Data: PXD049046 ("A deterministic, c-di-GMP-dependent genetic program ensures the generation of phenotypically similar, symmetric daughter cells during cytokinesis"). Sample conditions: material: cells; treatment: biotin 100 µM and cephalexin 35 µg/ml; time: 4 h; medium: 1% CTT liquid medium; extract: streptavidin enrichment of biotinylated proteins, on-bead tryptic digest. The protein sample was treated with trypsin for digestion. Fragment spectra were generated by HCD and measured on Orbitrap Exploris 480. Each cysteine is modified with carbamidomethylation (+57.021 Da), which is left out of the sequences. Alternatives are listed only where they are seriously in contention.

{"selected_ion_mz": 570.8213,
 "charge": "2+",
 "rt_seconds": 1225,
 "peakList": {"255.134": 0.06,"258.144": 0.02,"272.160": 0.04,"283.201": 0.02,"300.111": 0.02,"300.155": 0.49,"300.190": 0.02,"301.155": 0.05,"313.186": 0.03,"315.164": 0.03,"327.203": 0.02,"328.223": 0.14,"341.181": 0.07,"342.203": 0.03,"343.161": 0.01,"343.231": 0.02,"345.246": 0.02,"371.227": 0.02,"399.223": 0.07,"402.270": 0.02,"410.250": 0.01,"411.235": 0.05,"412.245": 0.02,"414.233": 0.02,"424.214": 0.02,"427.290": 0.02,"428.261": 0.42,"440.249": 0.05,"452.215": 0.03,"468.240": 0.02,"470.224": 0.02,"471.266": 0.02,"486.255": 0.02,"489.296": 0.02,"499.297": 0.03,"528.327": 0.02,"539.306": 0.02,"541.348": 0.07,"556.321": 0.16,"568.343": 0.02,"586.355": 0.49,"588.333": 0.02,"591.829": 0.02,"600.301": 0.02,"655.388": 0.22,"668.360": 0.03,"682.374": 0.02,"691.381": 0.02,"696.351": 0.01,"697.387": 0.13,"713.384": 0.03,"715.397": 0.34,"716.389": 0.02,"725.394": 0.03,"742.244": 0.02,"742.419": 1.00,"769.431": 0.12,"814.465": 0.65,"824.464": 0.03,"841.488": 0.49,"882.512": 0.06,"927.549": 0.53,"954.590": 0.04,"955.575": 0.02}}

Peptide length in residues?
Peptide length = 11 residues.

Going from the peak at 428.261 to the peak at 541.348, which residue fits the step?
Gap 113.087: leucine or isoleucine (L/I), residue mass 113.084.

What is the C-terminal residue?
It is arginine (R).

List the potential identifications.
{"DALVSNIPVGR": "99%"}

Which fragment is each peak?
- a3, 272.16
- b3, 300.16
- internal LVS, 300.19
- internal SNI, 315.16
- a4, 371.23
- b4, 399.22
- y4-H2O, 410.25
- y4-NH3, 411.24
- y8-H2O²⁺, 412.25
- internal LVSN, 414.23
- y4, 428.26
- b5-H2O, 468.24
- b5, 486.26
- y5, 541.35
- b6, 600.30
- y6, 655.39
- b7-NH3, 696.35
- b7, 713.38
- y7-NH3, 725.39
- y7, 742.42
- y8-NH3, 824.46
- y8, 841.49
Likely co-fragmented peptide: TLIVEPSGVVK, 2+, precursor 571.34. Ions: b3 328.22, y3 345.25, y4 402.27, b4 427.29, y6 586.36, y7 715.40, y8 814.47, y9 927.55